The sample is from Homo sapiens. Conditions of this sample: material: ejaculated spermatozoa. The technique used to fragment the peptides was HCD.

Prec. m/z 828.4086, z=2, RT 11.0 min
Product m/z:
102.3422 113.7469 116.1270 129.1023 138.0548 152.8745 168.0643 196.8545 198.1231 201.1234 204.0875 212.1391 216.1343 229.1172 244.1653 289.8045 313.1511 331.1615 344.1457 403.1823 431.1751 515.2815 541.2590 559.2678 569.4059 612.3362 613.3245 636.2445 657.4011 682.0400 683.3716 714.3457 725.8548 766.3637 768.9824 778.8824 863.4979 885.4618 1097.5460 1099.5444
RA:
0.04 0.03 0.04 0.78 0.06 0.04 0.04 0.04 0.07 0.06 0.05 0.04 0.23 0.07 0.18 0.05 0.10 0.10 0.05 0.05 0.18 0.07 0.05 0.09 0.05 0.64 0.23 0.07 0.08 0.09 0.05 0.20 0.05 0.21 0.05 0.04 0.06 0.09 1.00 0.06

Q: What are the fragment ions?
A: 129.1023 = y1-H2O; 198.1231 = int. SK-H2O; 201.1234 = a2; 216.1343 = int. SK; 229.1172 = b2; 244.1653 = y2; 313.1511 = int. DSK-H2O; 331.1615 = int. DSK; 344.1457 = b3; 403.1823 = a4; 431.1751 = b4; 515.2815 = y5; 541.2590 = b5-H2O; 559.2678 = b5; 612.3362 = y6; 613.3245 = y12(2+); 683.3716 = y7; 714.3457 = y14(2+); 778.8824 = y15(2+); 885.4618 = y9; 1097.5460 = y11

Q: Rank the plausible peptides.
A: VEDSKPDTTAPPSSPK (prob. 99%)